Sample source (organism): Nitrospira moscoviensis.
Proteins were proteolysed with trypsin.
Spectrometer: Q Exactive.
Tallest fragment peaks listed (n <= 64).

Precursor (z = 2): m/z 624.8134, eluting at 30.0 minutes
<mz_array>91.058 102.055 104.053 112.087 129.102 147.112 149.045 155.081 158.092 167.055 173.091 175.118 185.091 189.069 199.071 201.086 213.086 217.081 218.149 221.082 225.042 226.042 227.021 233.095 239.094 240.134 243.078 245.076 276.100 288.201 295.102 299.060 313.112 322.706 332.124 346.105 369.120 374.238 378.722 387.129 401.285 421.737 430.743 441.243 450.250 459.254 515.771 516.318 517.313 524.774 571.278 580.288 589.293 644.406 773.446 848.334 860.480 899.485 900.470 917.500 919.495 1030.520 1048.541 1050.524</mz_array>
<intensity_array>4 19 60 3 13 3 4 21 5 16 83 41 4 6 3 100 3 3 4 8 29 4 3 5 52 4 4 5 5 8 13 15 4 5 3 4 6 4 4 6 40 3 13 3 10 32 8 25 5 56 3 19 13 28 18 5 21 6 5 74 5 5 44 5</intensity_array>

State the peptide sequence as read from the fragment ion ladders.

The neutral mass calculated from the precursor m/z 624.8134 and charge 2+ is 1247.612 Da.

y-ion ladder, read starting at the C-terminus, from H2O plus a proton (19.018):
y1 175.118: +156.100 = R
y2 288.201: +113.083 = L/I
y3 401.285: +113.084 = L/I
y5 644.406: +243.121 = a gap that may be D + K, or R + S (this step gives no order)
y6 773.446: +129.040 = E
y7 860.480: +87.034 = S
y8 917.500: +57.020 = G
y9 1048.541: +131.041 = M
What remains between the final y ion and the whole peptide (MH+)? 200.08 = a gap that may be A + E, or C + P (this step gives no order)

b-ion ladder, read starting at the N-terminus, from a single proton (1.007):
b2 201.086: +200.079 = a gap that may be A + E, or C + P (this step gives no order)
b3 332.124: +131.038 = M
b? 848.334: +516.210 = a gap (residues unknown)
Between the last b ion and the whole peptide (MH+ - H2O): 382.27 = a gap (residues unknown)

The steps fix <200.079>MGSE<243.121>LLR, where a mass stands for residues that they leave open. Each L may be isoleucine.

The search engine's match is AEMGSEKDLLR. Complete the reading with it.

- AE: calculated 200.080, observed 200.079
- KD: calculated 243.122, observed 243.121
Its calculated mass is 1247.618 Da, and the precursor gives 1247.612.

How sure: secure, 99%
Ions assigned: 102.055 immonium E | 104.053 immonium M | 112.087 immonium R-NH3 | 158.092 y1-NH3 | 173.091 a2 | 175.118 y1 | 189.069 MG internal | 199.071 SE-H2O internal | 201.086 b2 | 217.081 SE internal | 276.100 MGS internal | 288.201 y2 | 322.706 y5++ | 332.124 b3 | 401.285 y3 | 421.737 y7-H2O++ | 430.743 y7++ | 450.250 y8-H2O++ | 459.254 y8++ | 515.771 y9-H2O++ | 524.774 y9++ | 580.288 y10-H2O++ | 589.293 y10++ | 644.406 y5 | 773.446 y6 | 848.334 b8 | 860.480 y7 | 899.485 y8-H2O | 900.470 y8-NH3 | 917.500 y8 | 1030.520 y9-H2O | 1048.541 y9